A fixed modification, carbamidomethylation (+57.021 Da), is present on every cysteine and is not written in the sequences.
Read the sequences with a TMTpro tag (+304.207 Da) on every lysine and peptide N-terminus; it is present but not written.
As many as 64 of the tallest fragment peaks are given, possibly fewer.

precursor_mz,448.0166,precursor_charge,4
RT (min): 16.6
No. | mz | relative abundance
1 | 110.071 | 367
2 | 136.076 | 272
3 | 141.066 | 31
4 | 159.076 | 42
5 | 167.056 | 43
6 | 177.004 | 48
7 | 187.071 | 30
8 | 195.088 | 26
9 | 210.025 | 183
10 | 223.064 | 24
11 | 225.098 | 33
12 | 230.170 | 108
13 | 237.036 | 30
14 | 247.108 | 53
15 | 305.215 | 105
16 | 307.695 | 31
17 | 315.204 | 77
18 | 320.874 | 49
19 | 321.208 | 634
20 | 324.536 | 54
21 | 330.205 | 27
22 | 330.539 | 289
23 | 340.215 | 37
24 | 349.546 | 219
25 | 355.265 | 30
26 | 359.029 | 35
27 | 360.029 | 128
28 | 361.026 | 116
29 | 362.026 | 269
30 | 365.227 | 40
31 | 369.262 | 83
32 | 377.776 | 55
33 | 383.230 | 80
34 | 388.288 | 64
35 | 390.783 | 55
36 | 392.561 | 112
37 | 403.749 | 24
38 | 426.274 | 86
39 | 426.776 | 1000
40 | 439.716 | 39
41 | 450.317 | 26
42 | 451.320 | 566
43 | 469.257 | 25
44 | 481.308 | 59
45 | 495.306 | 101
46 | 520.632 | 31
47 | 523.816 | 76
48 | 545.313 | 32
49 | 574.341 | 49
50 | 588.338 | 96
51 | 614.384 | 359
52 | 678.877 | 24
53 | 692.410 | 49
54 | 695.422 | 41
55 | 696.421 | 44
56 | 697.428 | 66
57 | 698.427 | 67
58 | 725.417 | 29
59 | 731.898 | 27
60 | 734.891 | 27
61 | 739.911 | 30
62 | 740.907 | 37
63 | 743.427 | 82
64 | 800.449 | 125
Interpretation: KDHGEYK
Match confidence: 99%
Mods: only the fixed ones | Molecular formula: C62[13C]21H132N14[15N]6O22 | Theoretical neutral mass: 1788.0352 Da | Precursor error: +1.2 ppm | Share of listed intensity explained: 57% | From protein: Myomesin 2 (Myom2, Q14BI5) | Location: 1193-1199 | Observed mass: 1788.037 Da | Order taken from the database: none
Matched peaks: 426.776: b2(2+), 451.320: y1, 110.071: H immonium, 614.384: y2, 330.539: b3(3+), 136.076: Y immonium, 349.546: b4(3+), 800.449: y4, 392.561: b5(3+), 305.215: whole tag, 495.306: b3(2+), 588.338: b5(2+), 369.262: b1(2+), 743.427: y3, 523.816: b4(2+), 159.076: internal GE-28, 307.695: y2(2+), 187.071: internal GE, 725.417: y3-18, 195.088: internal HG, 469.257: y5(2+)

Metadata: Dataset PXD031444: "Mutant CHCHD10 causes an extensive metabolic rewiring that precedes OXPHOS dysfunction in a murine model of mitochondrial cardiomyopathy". The sample material stems from Mus musculus. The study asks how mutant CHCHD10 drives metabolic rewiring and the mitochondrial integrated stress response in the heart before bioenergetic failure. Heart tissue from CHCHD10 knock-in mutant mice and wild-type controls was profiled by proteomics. Sample conditions: material: heart. Protein cleavage by trypsin. Instrument = Orbitrap Fusion Lumos; fragmentation = HCD.